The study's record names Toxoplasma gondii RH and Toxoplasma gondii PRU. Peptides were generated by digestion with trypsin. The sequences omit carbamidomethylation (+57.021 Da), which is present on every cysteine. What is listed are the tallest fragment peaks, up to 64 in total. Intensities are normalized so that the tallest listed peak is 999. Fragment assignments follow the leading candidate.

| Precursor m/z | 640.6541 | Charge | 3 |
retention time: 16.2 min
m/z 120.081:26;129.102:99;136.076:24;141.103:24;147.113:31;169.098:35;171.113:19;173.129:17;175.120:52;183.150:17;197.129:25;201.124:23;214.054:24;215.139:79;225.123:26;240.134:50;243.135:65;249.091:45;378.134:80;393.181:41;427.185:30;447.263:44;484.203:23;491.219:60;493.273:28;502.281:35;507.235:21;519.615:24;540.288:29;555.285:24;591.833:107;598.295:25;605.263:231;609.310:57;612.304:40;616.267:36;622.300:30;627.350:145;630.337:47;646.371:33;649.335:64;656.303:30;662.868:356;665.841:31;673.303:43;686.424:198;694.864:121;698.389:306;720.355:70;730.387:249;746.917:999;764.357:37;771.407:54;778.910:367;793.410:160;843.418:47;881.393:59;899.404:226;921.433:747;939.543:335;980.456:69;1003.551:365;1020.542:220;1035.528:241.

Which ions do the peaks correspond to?
147.113 = y1; 793.410 = y6; 1003.551 = y8; 502.281 = y8++; 249.091 = b2; 378.134 = b3; 491.219 = b4; 605.263 = b5; 129.102 = y1-H2O; 493.273 = y8-H2O++

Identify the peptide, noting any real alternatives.
TM(+15.99)EINPTNPIM(+15.99)EELKK - near certain

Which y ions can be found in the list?
y1, y6 and y8.

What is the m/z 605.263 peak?
m/z 605.263 corresponds to b5, i.e. the first 5 residues (TMEIN), charge 1+.